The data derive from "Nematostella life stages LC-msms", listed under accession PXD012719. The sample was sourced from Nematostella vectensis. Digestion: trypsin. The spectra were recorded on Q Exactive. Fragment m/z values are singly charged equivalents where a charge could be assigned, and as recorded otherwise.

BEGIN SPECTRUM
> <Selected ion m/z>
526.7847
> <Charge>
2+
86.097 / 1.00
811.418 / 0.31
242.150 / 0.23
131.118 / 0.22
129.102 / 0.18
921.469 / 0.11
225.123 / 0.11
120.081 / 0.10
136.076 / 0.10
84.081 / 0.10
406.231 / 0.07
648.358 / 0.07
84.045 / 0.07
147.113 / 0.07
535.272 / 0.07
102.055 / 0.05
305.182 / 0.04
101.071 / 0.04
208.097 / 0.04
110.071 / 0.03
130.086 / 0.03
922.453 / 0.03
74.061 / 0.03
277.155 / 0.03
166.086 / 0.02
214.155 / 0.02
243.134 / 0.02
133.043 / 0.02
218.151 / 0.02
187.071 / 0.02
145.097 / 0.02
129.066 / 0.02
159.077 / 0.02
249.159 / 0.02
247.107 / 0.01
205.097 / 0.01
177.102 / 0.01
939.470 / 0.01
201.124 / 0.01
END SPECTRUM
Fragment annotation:
74.061 T immonium
84.045 E-H2O immonium
84.081 K-NH3 immonium
86.097 L/I immonium
101.071 Q immonium
102.055 E immonium
129.102 y1-H2O
130.086 y1-NH3
136.076 Y immonium
147.113 y1
159.077 internal-SA
201.124 y2-NH3
214.155 a2
218.151 y2
225.123 b2-NH3
242.150 b2
243.134 internal-LE
249.159 internal-YL-CO
277.155 internal-YL
305.182 y3
406.231 y4
535.272 y5
648.358 y6
811.418 y7
921.469 y8-H2O
922.453 y8-NH3
939.470 y8
Sequence: IQYLETSAK
ID confidence: 99%
Not ruled out: -
Theoretical neutral mass: 1051.5550 Da | Bonds covered: 8 of 8 | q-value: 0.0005 | From protein: Small monomeric GTPase (NEMVEDRAFT_v1g187679, A7SAS1) | Residues: 148-156 | Neutral mass: 1051.555 Da